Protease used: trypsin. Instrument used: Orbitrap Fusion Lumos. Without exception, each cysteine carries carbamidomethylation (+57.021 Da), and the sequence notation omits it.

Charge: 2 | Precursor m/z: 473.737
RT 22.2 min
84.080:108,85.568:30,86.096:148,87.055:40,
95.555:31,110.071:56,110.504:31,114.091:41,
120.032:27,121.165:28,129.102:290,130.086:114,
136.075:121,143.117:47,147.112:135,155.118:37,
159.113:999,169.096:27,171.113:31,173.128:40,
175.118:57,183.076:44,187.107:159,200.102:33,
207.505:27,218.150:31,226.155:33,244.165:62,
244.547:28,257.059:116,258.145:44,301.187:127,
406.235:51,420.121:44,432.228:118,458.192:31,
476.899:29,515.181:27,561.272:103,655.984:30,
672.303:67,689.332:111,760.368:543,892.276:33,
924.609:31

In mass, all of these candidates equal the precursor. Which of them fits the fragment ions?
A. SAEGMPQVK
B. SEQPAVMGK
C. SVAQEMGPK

C.

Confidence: 99%
Peak annotations:
* 147.112 = y1
* 244.165 = y2
* 301.187 = y3
* 432.228 = y4
* 561.272 = y5
* 689.332 = y6
* 760.368 = y7
* 187.107 = b2
* 258.145 = b3
* 129.102 = y1-H2O
* 130.086 = y1-NH3
* 226.155 = y2-H2O
* 672.303 = y6-NH3
* 169.096 = b2-H2O
* 159.113 = a2
* 143.117 = internal-VA-CO
* 171.113 = internal-VA
* 200.102 = internal-AQ
* 84.080 = Imm-K-NH3